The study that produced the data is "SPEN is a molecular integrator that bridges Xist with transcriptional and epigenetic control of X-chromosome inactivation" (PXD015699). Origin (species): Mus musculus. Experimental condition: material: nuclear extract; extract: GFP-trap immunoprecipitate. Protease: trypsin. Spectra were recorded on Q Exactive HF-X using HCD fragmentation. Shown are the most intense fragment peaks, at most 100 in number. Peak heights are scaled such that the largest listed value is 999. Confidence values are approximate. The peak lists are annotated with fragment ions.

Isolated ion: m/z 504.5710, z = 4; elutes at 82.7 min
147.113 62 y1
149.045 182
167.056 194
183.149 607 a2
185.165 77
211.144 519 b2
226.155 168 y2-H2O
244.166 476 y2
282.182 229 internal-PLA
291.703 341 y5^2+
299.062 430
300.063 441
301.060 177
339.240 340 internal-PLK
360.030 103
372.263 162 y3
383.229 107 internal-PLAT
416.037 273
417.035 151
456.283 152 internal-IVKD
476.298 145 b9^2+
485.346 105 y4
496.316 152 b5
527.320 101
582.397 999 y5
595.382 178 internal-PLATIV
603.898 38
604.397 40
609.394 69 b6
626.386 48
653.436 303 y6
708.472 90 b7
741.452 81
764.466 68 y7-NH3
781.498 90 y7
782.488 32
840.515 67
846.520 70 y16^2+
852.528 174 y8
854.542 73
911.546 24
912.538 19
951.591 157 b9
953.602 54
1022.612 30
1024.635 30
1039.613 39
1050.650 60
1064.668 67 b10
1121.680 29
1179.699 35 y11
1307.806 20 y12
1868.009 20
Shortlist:
#1 LPLATIVKDLVAQAPLKPK (near certain, 99%)
Modified residues: none | Chemical formula: C95H167N23O24 | Error: -0.3 ppm | Cleavages seen: 16 of 18 | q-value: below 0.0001 | Organism: Mus musculus | Residues whose order the peaks leave open: L1-P2, A4-T5